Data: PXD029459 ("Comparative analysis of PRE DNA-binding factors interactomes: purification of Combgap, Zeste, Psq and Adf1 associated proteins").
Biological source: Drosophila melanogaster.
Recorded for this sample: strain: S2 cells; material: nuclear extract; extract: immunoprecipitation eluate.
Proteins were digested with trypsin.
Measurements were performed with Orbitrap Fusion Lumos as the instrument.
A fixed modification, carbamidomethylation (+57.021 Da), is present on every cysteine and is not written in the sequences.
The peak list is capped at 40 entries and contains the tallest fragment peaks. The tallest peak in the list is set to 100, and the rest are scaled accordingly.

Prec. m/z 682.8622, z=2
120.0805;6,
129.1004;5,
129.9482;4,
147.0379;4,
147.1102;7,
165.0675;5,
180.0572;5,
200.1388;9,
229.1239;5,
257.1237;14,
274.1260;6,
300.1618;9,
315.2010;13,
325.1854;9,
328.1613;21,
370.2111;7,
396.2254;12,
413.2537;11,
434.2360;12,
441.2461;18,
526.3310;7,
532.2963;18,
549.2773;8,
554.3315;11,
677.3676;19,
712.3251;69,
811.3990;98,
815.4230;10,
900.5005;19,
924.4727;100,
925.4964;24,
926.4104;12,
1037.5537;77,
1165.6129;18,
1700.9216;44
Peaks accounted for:
mz,ion
434.2360,y4
712.3251,y6
811.3990,y7
924.4727,y8
1037.5537,y9
1165.6129,y11
257.1237,b4
328.1613,b5
441.2461,b6
554.3315,b7
413.2537,a6
526.3310,a7
First choice: GAAGALLVYDATSR
ID confidence: confident
Chemical formula: C59H97N17O20
Theoretical neutral mass: 1363.7096 Da
Error: +0.2 ppm
Matched intensity: 64%
Backbone bonds with an ion: 7 of 13
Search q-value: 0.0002
Observed mass: 1363.710 Da
Residues the ladder does not order: G1-A3, Y9-D10, A11-R14